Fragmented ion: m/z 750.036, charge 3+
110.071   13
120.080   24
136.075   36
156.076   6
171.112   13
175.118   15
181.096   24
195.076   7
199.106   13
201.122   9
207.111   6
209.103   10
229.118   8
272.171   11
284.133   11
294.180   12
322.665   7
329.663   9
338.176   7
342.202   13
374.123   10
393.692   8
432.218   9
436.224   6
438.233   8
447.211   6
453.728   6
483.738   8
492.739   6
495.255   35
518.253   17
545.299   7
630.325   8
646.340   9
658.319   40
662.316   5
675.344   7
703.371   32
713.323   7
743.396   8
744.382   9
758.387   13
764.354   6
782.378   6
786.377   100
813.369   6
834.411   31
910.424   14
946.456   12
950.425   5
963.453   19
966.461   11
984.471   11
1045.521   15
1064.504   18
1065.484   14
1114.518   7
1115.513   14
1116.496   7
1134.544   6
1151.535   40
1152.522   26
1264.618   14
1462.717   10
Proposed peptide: AHNIAHVYEVGFPSEELAHQ
Certainty: 90%
Not ruled out: n/a
Modified residues: none; Monoisotopic mass: 2247.0709 Da; Bond coverage: 10 of 19; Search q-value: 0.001; Neutral mass: 2247.086 Da; Cleavage: one end was not made by the enzyme; Stretches of unproven order: A1-H2, N3-I4, A5-H6, G11-F12, S14-A18, H19-Q20
Fragment annotation: y2 284.133 | y7 813.369 | y8 910.424 | y10 1114.518 | b2 209.103 | b4 436.224 | b6^2+ 322.665 | b7 743.396 | b8^2+ 453.728 | b9^2+ 518.253 | y8-17^2+ 447.211 | Imm-H 110.071 | Imm-F 120.080 | Imm-Y 136.075

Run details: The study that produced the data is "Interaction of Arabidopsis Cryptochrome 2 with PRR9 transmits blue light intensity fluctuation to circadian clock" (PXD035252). The sample comes from Arabidopsis thaliana. Two-week-old PRR9:PRR9-GFP seedlings, 5 h blue light; GFP-Trap immunoprecipitation, on-bead trypsin digestion; 20 cm EASY-Spray C18 nanoLC, 75 min gradient; Orbitrap Fusion Lumos DDA with HCD; Proteome Discoverer 2.4 with phosphorylation as variable modification. Experimental condition: genotype: PRR9:PRR9-GFP transgenic; material: seedlings; treatment: blue light 40 µmol m-2 s-1; time: 5 h blue light from ZT0 (ZT5); medium: MS medium with 3% sucrose; extract: GFP-Trap immunoprecipitation of PRR9-GFP, on-bead trypsin digest. Proteins were subjected to digestion with trypsin. Peptides were fragmented with HCD and the spectra were recorded on Orbitrap Fusion Lumos.